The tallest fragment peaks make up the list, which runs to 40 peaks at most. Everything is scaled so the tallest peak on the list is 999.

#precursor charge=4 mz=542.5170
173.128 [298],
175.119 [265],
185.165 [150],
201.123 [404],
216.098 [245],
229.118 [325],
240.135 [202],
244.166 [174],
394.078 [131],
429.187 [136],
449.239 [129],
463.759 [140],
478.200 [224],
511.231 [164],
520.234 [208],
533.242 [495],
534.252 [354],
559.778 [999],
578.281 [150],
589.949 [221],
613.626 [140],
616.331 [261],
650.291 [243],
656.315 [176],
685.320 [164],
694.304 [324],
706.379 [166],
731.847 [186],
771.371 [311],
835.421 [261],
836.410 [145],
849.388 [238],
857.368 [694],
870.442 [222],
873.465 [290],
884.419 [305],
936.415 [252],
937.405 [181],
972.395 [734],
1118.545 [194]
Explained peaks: 175.12 y1, 449.24 y3, 578.28 y4, 706.38 y5, 835.42 y6, 1118.55 y8, 559.78 y8²⁺, 731.85 y12²⁺, 884.42 y15²⁺, 589.95 y15³⁺, 613.63 y16³⁺, 656.32 y18³⁺, 685.32 y19³⁺, 201.12 b2, 240.14 b3-H2O, 173.13 a2, 216.10 internal SGA
Proposed peptide: LSGAAPAHSAADPWEKEHHR
P(correct): 0.99
Alternatives: nothing close
Modifications: none
Monoisotopic mass: 2166.0355 Da
Precursor mass error: +1.6 ppm
Intensity explained: 41%
From protein: Protein PIMREG (PIMREG, Q9BSJ6)
Stretches of unproven order: G3-A4, P6-H8, S9-D12, P13-W14

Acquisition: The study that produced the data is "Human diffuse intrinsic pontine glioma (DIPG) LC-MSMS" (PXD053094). Sample from Homo sapiens. Sample details: material: anti-Flag immunoprecipitate from whole-cell lysate; extract: Flag affinity pull-down, SDS-PAGE gel bands. Proteolysis: trypsin. Acquisition details: instrument Q Exactive HF, fragmentation HCD.